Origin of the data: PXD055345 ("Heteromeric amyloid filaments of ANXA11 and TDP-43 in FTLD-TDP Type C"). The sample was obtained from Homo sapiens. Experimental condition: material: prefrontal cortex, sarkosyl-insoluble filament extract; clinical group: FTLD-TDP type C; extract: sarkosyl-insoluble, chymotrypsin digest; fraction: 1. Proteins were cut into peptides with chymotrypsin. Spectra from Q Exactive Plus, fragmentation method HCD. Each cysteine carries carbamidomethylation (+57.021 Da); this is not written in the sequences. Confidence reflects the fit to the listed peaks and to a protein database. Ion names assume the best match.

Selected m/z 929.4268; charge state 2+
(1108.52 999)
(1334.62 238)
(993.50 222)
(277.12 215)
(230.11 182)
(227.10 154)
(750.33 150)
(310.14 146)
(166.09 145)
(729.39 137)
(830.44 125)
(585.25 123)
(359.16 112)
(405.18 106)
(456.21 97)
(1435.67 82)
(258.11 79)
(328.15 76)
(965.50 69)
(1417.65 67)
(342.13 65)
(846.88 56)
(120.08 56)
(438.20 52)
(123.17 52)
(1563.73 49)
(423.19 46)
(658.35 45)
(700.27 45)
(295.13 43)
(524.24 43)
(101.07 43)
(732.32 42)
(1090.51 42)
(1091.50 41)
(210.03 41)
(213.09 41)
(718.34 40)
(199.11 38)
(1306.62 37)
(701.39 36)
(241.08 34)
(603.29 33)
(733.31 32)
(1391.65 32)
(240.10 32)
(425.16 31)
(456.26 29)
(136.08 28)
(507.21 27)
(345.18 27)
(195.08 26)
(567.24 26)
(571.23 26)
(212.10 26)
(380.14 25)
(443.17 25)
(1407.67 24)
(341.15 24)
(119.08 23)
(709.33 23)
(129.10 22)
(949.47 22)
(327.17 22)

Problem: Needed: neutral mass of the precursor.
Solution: In daltons, 1856.839, from (m/z − 1.00728) × 2.

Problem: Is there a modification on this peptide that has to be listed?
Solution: Negative.

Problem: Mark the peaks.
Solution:
166.09 y1
295.13 y2
423.19 y3
524.24 y4
750.33 y6
456.26 b4
658.35 b6
729.39 b7
830.44 b8
993.50 b9
1108.52 b10
603.29 b11^2
1334.62 b12
1435.67 b13
718.34 b13^2
1563.73 b14
846.88 b15^2
277.12 y2-18
405.18 y3-18
507.21 y4-17
732.32 y6-18
733.31 y6-17
1090.51 b10-18
1091.50 b10-17
1417.65 b13-18
709.33 b13-18^2
701.39 a7
965.50 a9
1306.62 a12
1407.67 a13
199.11 PE-28 internal
212.10 TQ-18 internal
213.09 DP internal
227.10 PE internal
230.11 TQ internal
240.10 QE-18 internal
258.11 QE internal
310.14 PET-18 internal
328.15 PET internal
341.15 ETQ-18 internal
342.13 DPE internal
359.16 ETQ internal
380.14 TYD internal
443.17 DPET internal
456.21 PETQ internal
585.25 PETQE internal
101.07 imm Q
120.08 imm F
136.08 imm Y

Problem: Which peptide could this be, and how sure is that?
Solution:
* RGLETTATYDPETQEF 99%

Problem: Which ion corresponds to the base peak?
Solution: What appears at m/z 1108.52 is b10, namely the first 10 residues (RGLETTATYD), charge 1+.

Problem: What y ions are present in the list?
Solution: y1, y2, y3, y4 and y6.